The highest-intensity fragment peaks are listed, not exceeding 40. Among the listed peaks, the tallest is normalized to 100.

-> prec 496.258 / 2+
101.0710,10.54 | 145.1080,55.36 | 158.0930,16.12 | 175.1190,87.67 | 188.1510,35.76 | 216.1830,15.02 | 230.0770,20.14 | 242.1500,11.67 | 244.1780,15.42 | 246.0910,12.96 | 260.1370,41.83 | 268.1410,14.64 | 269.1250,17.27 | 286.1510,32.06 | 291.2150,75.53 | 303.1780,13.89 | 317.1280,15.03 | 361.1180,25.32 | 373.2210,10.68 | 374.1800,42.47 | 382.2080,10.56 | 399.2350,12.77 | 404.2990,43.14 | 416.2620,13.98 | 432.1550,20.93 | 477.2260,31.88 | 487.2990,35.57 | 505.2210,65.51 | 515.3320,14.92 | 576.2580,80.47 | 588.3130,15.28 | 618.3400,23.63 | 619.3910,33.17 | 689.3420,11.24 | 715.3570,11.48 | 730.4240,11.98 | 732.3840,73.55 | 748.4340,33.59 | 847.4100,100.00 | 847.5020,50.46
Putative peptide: [iTRAQ4plex]-DNMALQR
Conf.: 0.99
Runners-up: none
PTMs: an iTRAQ 4-plex tag on the N-terminus
Formula: C37[13C]3H70N13[15N]O13S
Calculated monoisotopic mass: 990.5038 Da
Backbone bonds with an ion: 6 of 6
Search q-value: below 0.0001
Species: Mus musculus
Neutral mass: 990.501 Da
Fragment annotation: 101.0710 (immonium Q), 145.1080 (tag ion), 158.0930 (y1-17), 175.1190 (y1), 242.1500 (int LQ), 246.0910 (int NM), 260.1370 (b1), 286.1510 (y2-17), 303.1780 (y2), 317.1280 (int NMA), 374.1800 (b2), 399.2350 (y3-17), 416.2620 (y3), 477.2260 (a3), 487.2990 (y4), 505.2210 (b3), 576.2580 (b4), 618.3400 (y5), 689.3420 (b5), 715.3570 (y6-17), 732.3840 (y6)

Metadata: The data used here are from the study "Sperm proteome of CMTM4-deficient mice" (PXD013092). The sample was sourced from Mus musculus. Protein cleavage by trypsin. The peptides were measured on Q Exactive.